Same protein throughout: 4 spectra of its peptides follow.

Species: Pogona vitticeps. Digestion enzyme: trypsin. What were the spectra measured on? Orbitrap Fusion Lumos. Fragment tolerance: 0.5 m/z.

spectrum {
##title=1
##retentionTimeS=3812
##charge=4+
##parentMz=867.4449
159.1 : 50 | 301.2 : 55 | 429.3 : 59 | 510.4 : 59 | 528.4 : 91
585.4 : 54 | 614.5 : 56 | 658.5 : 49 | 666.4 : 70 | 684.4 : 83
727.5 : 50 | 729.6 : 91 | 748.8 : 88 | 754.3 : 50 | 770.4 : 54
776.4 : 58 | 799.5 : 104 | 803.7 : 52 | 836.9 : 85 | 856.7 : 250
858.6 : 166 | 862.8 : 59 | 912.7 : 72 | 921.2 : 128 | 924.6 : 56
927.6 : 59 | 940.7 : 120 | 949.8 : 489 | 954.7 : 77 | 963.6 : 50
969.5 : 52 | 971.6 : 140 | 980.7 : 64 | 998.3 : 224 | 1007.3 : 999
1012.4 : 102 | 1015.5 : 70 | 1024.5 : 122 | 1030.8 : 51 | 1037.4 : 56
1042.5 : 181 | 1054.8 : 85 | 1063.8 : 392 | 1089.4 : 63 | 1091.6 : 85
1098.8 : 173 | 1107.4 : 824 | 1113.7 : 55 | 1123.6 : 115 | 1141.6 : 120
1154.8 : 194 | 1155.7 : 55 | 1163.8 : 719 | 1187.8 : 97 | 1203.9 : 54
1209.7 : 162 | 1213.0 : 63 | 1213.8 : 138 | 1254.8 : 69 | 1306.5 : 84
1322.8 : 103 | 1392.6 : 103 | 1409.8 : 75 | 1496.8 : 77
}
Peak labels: 658.5 y5 | 729.6 y6 | 858.6 y7 | 971.6 y8 | 1209.7 y10 | 1322.8 y11 | 1409.8 y12 | 1496.8 y13 | 799.5 y14^2 | 921.2 y16^2 | 614.5 y16^3 | 949.8 y17^2 | 1007.3 y18^2 | 1063.8 y19^2 | 1107.4 y20^2 | 1163.8 y21^2 | 1306.5 y23^2 | 1392.6 y25^2 | 980.7 y27^3 | 301.2 b3 | 429.3 b5 | 528.4 b6 | 585.4 b7 | 684.4 b8 | 1042.5 b11 | 1141.6 b12 | 1254.8 b13 | 1091.6 y9-NH3 | 940.7 y17-H2O^2 | 998.3 y18-H2O^2 | 1154.8 y21-H2O^2 | 510.4 b6-H2O | 666.4 b8-H2O | 1024.5 b11-H2O | 1123.6 b12-H2O | 1113.7 a12 | 856.7 y15^2 or b10 | 1054.8 y19-H2O^2 or b31-H2O^3 | 159.1 Imm-W
Hits:
* ATQAGVGVGDWVLSIDGENTSSLTHIEAQNKIR (0.99)

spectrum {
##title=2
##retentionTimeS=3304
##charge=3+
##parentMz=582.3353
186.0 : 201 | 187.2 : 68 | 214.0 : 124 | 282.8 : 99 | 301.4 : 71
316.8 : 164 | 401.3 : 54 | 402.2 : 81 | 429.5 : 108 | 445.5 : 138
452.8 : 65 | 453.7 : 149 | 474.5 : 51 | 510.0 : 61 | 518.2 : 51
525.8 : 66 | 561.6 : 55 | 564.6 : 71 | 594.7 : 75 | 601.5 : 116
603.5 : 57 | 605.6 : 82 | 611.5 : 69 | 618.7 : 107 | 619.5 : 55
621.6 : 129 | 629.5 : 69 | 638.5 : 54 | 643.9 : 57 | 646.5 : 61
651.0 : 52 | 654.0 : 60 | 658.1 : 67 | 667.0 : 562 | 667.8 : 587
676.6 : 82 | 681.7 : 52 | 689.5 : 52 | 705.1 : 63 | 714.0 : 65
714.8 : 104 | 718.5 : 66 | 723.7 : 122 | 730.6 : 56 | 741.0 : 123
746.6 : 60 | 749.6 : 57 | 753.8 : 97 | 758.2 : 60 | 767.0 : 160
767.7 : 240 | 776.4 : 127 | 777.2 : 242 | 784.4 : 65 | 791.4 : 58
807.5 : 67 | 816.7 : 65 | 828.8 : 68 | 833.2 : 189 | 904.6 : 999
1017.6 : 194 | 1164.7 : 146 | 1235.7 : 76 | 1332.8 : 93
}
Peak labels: 904.6 y8 | 452.8 y8^2 | 1017.6 y9 | 1164.7 y10 | 1235.7 y11 | 618.7 y11^2 | 1332.8 y12 | 667.0 y12^2 | 723.7 y13^2 | 767.0 y14^2 | 816.7 y15^2 | 777.2 b15-H2O^2 | 605.6 b12-H2O^2 or y5
Hits:
* LVSLPAFLPSDSSKKR (0.99)

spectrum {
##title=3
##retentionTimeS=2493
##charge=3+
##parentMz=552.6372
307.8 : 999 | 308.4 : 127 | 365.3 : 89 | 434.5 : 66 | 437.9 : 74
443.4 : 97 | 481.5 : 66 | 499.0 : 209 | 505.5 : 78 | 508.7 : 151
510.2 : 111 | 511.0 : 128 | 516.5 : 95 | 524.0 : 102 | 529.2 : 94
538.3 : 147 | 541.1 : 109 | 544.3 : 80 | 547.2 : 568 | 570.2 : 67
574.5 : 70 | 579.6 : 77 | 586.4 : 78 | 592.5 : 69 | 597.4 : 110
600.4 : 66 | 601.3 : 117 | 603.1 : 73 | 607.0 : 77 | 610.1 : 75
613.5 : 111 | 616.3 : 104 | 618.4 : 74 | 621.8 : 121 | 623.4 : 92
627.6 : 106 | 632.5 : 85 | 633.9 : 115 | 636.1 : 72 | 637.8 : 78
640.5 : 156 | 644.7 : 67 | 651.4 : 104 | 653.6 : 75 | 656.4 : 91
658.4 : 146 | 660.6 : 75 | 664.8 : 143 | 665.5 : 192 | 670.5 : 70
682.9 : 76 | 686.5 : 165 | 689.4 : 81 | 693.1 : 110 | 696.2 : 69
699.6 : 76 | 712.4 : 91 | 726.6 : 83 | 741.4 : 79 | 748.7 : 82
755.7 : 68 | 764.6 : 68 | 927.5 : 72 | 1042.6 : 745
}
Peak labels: 307.8 y4^2 | 365.3 y5^2 | 508.7 y8^2 | 686.5 y11^2 | 764.6 y12^2 | 510.2 y12^3 | 640.5 b5 | 927.5 b8 | 1042.6 b9 | 693.1 b11^2 | 741.4 b12^2 | 597.4 y4-NH3 | 712.4 y5-NH3 | 623.4 b5-NH3
Hits:
* KRLIEGTEDWRPR (0.99)

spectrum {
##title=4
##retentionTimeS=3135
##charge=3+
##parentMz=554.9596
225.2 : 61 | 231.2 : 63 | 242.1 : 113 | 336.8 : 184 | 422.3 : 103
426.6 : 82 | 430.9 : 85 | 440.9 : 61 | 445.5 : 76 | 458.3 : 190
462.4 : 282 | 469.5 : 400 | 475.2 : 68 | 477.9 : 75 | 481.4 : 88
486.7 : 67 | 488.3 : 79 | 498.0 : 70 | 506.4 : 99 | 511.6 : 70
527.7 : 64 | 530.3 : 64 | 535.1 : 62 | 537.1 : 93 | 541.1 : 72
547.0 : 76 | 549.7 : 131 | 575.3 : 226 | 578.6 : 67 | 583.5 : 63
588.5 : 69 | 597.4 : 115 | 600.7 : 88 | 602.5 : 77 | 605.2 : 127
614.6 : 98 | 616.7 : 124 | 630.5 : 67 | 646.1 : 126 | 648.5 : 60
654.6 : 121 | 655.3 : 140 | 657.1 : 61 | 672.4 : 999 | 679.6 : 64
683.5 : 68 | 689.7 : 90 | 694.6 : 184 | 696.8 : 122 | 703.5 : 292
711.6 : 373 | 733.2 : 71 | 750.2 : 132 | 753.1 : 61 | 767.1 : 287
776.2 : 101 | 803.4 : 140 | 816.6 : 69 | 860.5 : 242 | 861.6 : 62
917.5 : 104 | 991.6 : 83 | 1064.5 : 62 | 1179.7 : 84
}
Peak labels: 462.4 y4 | 575.3 y5 | 672.4 y6 | 336.8 y6^2 | 803.4 y7 | 917.5 y8 | 1064.5 y9 | 1179.7 y10 | 654.6 y11^2 | 711.6 y13^2 | 242.1 b2 | 860.5 b8 | 430.9 b8^2 | 991.6 b9 | 655.3 y6-NH3 | 225.2 b2-NH3 | 861.6 b8 13C
Hits:
* LQGGKDFNMPLSISR (0.99)

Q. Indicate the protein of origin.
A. PDZ and LIM domain protein 7 (PDLIM7, A0ABM5FKV2).

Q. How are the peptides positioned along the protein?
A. LQGGKDFNMPLSISR (21-35), ATQAGVGVGDWVLSIDGENTSSLTHIEAQNKIR (42-74), LVSLPAFLPSDSSKKR (194-209), KRLIEGTEDWRPR (208-220).

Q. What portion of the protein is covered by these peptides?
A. Covered residues: 75/520 (14%).